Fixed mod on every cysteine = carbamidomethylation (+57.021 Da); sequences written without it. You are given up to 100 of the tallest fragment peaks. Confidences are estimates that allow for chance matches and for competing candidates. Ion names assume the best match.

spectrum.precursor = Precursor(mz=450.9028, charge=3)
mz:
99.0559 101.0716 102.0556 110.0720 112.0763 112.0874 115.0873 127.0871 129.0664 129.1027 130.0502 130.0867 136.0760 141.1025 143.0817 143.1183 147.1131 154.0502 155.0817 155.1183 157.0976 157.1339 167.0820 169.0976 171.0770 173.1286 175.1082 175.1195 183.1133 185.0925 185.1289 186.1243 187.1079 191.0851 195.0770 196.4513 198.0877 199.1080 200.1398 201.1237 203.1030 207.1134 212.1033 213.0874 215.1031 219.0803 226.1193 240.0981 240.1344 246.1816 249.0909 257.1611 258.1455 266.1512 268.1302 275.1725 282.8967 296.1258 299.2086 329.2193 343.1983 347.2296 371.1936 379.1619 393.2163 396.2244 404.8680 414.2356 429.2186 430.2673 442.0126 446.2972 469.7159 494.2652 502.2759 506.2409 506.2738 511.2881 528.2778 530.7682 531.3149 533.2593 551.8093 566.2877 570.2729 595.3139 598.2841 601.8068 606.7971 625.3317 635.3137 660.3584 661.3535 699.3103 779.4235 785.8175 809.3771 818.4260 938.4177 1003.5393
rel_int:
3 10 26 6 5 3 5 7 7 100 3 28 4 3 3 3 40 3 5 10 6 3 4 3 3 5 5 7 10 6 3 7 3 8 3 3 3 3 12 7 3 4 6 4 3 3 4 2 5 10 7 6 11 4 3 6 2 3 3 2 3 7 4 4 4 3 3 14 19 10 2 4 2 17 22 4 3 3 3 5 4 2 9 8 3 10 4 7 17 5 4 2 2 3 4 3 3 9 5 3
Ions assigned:
147.1131: y1
246.1816: y2
347.2296: y3
446.2972: y4
818.4260: y7
1003.5393: y9
502.2759: y9++
551.8093: y10++
249.0909: b2
129.1027: y1-H2O
130.0867: y1-NH3
329.2193: y3-H2O
343.1983: y6-H2O++
185.0925: b2-CH4SO
240.1344: int. TVG-H2O
258.1455: int. TVG
101.0716: immonium Q
102.0556: immonium E
Best hit: M[Oxidation]TVGKDQEVTVK (firm, 99%)
Mods: oxidation on M1; Matched intensity: 43%; Bond coverage: 7 of 11; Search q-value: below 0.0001; Protein: Filamin A (flna, A0A671TIY6); Residues: 1021-1032; Organism: Sparus aurata; Order not fixed by the main ion series: M1-T2, G4-K5, D6-E8

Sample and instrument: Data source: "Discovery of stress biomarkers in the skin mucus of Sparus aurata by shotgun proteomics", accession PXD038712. The sample analysed here came from Sparus aurata. Conditions of this sample: material: skin mucus; treatment: hypoxia. The digesting enzyme was trypsin. Acquisition was done on Q Exactive.